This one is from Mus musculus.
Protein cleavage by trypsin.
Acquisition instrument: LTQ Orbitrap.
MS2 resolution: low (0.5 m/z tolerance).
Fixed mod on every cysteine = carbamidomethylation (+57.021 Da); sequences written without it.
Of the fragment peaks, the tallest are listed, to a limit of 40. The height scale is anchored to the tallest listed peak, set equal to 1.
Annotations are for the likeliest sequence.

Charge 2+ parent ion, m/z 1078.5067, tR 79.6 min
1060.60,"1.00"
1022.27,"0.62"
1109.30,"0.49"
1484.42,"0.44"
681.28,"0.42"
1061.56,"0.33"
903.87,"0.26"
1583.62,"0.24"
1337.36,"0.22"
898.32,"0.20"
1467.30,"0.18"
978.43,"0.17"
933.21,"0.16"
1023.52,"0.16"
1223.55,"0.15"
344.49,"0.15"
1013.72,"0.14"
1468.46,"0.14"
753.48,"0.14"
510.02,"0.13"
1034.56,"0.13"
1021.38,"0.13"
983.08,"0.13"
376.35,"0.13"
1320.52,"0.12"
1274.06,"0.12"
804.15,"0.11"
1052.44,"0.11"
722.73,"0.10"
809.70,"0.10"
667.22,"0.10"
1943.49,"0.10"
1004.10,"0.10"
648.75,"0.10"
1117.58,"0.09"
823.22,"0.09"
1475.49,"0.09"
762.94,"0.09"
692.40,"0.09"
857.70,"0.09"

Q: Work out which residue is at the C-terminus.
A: Arginine, written R.

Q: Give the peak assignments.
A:
y5	681.28
y8 +PDE	1022.27
y9 +S	1109.30
y10 +N	1223.55
y11 +N	1337.36
y12 +F	1484.42
y13 +V	1583.62
b8	933.21
b13	1475.49
y11-NH3	1320.52
y12-NH3	1467.30
y15-H2O^2	903.87
y12-NH3 isotope	1468.46

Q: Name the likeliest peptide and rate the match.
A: SPFLQVFNNSPDESSYYR[+6.0201] (confidence 99%)

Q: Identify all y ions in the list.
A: y5, y8, y9, y10, y11, y12 and y13.

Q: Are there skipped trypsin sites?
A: None were missed.

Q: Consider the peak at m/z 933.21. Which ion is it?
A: The ion observed at m/z 933.21 is b8. It represents the first 8 residues (SPFLQVFN), charge 1+.

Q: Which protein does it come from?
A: Protein transport protein Sec23A (Sec23a, Q01405), residues 587 to 604 (shared; other genes: 1).